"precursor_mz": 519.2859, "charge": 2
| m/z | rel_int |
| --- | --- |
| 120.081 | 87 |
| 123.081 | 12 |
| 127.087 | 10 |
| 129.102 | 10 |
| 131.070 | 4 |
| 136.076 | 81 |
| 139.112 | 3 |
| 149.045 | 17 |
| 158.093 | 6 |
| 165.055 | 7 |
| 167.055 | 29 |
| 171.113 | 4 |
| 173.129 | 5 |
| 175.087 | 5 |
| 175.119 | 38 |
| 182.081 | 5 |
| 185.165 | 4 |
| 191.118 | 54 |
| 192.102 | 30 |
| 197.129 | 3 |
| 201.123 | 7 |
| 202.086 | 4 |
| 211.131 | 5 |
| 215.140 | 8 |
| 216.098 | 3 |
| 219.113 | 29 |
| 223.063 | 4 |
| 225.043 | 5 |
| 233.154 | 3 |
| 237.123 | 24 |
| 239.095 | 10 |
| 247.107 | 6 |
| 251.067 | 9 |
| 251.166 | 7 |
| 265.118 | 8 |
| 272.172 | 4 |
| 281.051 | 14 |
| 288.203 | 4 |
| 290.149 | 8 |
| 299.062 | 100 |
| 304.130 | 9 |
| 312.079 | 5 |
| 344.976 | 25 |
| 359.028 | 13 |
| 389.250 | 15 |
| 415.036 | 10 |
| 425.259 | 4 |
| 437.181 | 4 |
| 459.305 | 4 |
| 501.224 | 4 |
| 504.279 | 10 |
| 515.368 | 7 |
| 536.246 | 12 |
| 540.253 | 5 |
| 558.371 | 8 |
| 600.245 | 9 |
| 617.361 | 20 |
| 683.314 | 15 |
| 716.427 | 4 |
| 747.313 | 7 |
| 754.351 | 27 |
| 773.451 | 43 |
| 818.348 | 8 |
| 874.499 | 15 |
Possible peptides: {"YTGVLDTIR": 0.99}
Theoretical neutral mass: 1036.5553 Da | Precursor error: +1.9 ppm | Bond coverage: 8 of 8 | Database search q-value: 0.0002 | Protein: Myosin head (PTSG_05946, F2UD86) | Protein's organism: Salpingoeca rosetta | Residues the ladder does not order: none
Annotation: immonium Y 136.076, y1-NH3 158.093, y1 175.119, a2 237.123, b2-H2O 247.107, b2 265.118, y2 288.203, b3-H2O 304.130, y3 389.250, y4 504.279, y5 617.361, y6 716.427, y7 773.451, y8 874.499

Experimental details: The protein sample was treated with trypsin for digestion.